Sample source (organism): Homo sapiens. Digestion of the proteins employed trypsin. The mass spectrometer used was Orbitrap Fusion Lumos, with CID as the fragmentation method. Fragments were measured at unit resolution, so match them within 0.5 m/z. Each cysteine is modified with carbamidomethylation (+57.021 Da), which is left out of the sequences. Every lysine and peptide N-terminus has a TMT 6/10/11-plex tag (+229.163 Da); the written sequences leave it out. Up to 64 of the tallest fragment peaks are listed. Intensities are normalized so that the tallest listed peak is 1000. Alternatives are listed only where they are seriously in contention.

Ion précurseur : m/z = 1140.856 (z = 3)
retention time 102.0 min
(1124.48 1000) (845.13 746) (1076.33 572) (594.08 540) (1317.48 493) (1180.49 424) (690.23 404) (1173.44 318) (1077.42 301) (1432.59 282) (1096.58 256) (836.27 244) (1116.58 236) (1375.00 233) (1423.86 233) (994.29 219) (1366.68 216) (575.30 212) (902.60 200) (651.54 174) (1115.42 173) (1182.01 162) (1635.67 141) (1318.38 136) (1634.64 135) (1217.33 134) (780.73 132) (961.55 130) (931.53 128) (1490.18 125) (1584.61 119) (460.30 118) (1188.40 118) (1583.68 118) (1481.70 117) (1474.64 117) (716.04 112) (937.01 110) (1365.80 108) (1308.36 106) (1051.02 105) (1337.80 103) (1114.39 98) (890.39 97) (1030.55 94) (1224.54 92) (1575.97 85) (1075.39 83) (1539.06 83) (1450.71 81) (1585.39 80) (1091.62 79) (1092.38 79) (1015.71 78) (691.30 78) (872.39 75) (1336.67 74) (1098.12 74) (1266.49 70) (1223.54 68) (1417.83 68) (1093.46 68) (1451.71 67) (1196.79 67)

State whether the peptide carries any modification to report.
Yes, as follows: phosphorylation on S12.

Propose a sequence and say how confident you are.
DDDDSIADFLNS[+79.9663]DEEEDRVSLQNLK 99%

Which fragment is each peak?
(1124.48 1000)[y17-H3PO4++] (845.13 746)[y12++] (1076.33 572)[b8] (594.08 540)[y8++] (1317.48 493)[y21-H3PO4++] (1180.49 424)[n/a] (690.23 404)[b4] (1173.44 318)[y17++] (1077.42 301)[b8 isotope] (1432.59 282)[b11-H2O or y23-H3PO4++] (1096.58 256)[n/a] (836.27 244)[n/a] (1116.58 236)[n/a] (1375.00 233)[n/a] (1423.86 233)[y22++] (994.29 219)[y15-H3PO4++] (1366.68 216)[n/a] (575.30 212)[b3] (902.60 200)[y13++] (651.54 174)[y9++] (1115.42 173)[n/a] (1182.01 162)[n/a] (1635.67 141)[b13-H3PO4 isotope] (1318.38 136)[n/a] (1634.64 135)[b13-H3PO4] (1217.33 134)[y19-H3PO4++] (780.73 132)[y11++] (961.55 130)[b7] (931.53 128)[y6 or b14++] (1490.18 125)[n/a] (1584.61 119)[n/a] (460.30 118)[b2] (1188.40 118)[n/a] (1583.68 118)[n/a] (1481.70 117)[n/a] (1474.64 117)[b24-H3PO4++] (716.04 112)[y10++] (937.01 110)[y14-H3PO4++] (1365.80 108)[n/a] (1308.36 106)[n/a] (1051.02 105)[n/a] (1337.80 103)[n/a] (1114.39 98)[n/a] (890.39 97)[b6] (1030.55 94)[y7] (1224.54 92)[n/a] (1575.97 85)[n/a] (1075.39 83)[n/a] (1539.06 83)[y24++] (1450.71 81)[b11] (1585.39 80)[n/a] (1091.62 79)[n/a] (1092.38 79)[n/a] (1015.71 78)[n/a] (691.30 78)[b4 isotope] (872.39 75)[b6-H2O] (1336.67 74)[n/a] (1098.12 74)[n/a] (1266.49 70)[y19++] (1223.54 68)[b9] (1417.83 68)[b23-H3PO4++] (1093.46 68)[n/a] (1451.71 67)[b11 isotope] (1196.79 67)[b19-H3PO4++]

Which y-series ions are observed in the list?
y7, y8, y9, y10, y11, y12, y13, y17, y19, y22 and y24.

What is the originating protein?
Zinc finger HIT domain-containing protein 3 (ZNHIT3, Q15649), residues 69 to 93.